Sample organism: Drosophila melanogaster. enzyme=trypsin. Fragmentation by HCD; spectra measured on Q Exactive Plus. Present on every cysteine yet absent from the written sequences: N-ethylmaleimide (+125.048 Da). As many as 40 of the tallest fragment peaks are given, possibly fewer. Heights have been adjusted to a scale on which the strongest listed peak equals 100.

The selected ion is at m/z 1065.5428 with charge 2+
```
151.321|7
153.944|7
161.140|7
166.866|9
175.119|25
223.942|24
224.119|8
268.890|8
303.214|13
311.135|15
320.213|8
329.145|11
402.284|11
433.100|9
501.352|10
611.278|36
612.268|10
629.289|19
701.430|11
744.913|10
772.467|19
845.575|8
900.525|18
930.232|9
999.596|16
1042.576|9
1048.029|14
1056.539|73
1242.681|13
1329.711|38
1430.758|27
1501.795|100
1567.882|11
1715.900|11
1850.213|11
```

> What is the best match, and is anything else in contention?
EAQSNVATSNEVQAAEVVKR, 99%

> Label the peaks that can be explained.
y14 1501.795
prec-H2O²⁺ 1056.539
y12 1329.711
b6-H2O 611.278
y13 1430.758
y1 175.119
y7 772.467
b6 629.289
y8 900.525
y9 999.596
b3-H2O 311.135
y2 303.214
y11 1242.681
y3 402.284
y6 701.430
b3 329.145
y4 501.352
b6-NH3 612.268